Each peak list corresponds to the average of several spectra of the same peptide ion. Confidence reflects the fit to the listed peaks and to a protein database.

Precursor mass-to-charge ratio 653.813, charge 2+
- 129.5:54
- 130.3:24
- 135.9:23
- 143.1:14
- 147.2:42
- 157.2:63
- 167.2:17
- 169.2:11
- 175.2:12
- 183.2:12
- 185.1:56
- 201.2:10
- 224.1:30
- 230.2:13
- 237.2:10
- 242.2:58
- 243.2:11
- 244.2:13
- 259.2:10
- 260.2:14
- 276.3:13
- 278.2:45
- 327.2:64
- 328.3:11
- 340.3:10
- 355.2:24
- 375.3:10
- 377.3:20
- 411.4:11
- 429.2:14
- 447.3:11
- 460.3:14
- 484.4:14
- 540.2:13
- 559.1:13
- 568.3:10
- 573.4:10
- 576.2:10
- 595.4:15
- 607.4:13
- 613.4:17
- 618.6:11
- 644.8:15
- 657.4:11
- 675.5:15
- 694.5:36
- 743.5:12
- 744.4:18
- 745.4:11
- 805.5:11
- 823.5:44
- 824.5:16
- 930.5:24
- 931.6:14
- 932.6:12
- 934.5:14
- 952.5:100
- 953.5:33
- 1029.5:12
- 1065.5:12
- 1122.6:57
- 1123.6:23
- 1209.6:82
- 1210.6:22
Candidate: PSGIEESTEVMK (0.99)
PTMs: none
Formula: C54H91N13O22S
Calculated mass: 1305.6122 Da
Bonds covered: 10 of 11
Residues whose order the peaks leave open: T8-E9
Assigned peaks:
y8+ 952.5
y11+ 1209.6
a4+ 327.2
a2+ 157.2
b3+ 242.2
y10+ 1122.6
b2+ 185.1
y2+ 278.2
y7+ 823.5
y1+ 147.2
y6+ 694.5
y8+ isotope 953.5
b3-H2O+ 224.1
b9+ 930.5
b4+ 355.2
y10+ isotope 1123.6
y11+ isotope 1210.6
y3+ 377.3
b2-H2O+ 167.2
b6+ 613.4
y7+ isotope 824.5
b6-H2O+ 595.4
precursor-H2O++ 644.8
b5+ 484.4
y2-H2O+ 260.2
b9+ isotope 931.6
y8-H2O+ 934.5
y5+ 607.4
b10+ 1029.5
y9+ 1065.5
y7-H2O+ 805.5

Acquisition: The sample under study is from Zea mays. Spectra were acquired by HCD fragmentation. Fragment m/z values are accurate only to about 0.5.